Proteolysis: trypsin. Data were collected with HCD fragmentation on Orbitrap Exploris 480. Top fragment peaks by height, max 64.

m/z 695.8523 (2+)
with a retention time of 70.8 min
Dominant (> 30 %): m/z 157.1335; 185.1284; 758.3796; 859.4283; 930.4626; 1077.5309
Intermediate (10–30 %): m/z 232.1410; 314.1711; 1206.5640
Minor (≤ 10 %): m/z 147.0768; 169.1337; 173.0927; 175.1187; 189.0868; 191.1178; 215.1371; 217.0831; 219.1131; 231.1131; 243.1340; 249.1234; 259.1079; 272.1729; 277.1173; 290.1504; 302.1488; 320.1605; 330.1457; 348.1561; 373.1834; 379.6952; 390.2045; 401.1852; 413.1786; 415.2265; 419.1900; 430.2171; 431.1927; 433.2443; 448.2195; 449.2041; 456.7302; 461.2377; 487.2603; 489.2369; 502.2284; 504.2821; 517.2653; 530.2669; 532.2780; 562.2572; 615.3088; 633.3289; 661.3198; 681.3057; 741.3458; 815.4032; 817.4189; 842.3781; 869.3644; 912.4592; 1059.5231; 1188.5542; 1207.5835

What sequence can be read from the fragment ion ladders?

Precursor m/z 695.8523 at 2+ works out to 1389.690 Da neutral mass.

y series | from C-terminus | start H2O + H+ (19.018):
y1 175.1187: +156.1009 = R
y2 232.1410: +57.0223 = G
y4 448.2195: +216.0785 = a gap that may be D + T, or E + S (this step gives no order)
y5 562.2572: +114.0377 = N
y6 661.3198: +99.0626 = V
y7 758.3796: +97.0598 = P
y8 859.4283: +101.0487 = T
y9 930.4626: +71.0343 = A
y10 1077.5309: +147.0683 = F
y11 1206.5640: +129.0331 = E
MH+ exceeds the last y ion by 184.13, corresponding to a gap that may be A + L/I (this step gives no order)

b ladder, starting at 1.007 for a proton, read from the N-terminus:
b2 185.1284: +184.1211 = a gap that may be A + L/I (this step gives no order)
b3 314.1711: +129.0427 = E
b4 461.2377: +147.0666 = F
b5 532.2780: +71.0403 = A
b6 633.3289: +101.0509 = T

From these steps alone: [184.1211 Da]EFATPVN[216.0785 Da]GR.

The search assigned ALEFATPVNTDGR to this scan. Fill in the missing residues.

184.1211 = AL (calculated 184.121)
216.0785 = TD (calculated 216.075)
Whole peptide: calculated 1389.689 Da, measured 1389.690.

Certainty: 99%
Annotated peaks: y7 758.3796 | y8 859.4283 | b2 185.1284 | a2 157.1335 | y9 930.4626 | y10 1077.5309 | b3 314.1711 | y2 232.1410 | y11 1206.5640 | y9-H2O 912.4592 | y5 562.2572 | y10-H2O 1059.5231 | int(EF-CO) 249.1234 | y7^2+ 379.6952 | int(EFA) 348.1561 | int(LE) 243.1340 | int(FA) 219.1131 | y4-NH3 431.1927 | b4 461.2377 | int(EF) 277.1173 | y11-H2O 1188.5542 | y9-H2O^2+ 456.7302 | int(TD-CO) 189.0868 | int(EFA-H2O) 330.1457 | y6 661.3198 | y8^2+ 430.2171 | y7-NH3 741.3458 | int(LEF) 390.2045 | a4 433.2443 | int(AT) 173.0927 | y1 175.1187 | int(FAT) 320.1605 | int(FAT-H2O) 302.1488 | b6-H2O 615.3088 | int(EF-H2O) 259.1079 | int(FA-CO) 191.1178 | int(TD) 217.0831 | b5 532.2780 | int(LE-CO) 215.1371 | a5 504.2821 | int(EFAT) 449.2041 | y4 448.2195 | y10-H2O^2+ 530.2669 | b6 633.3289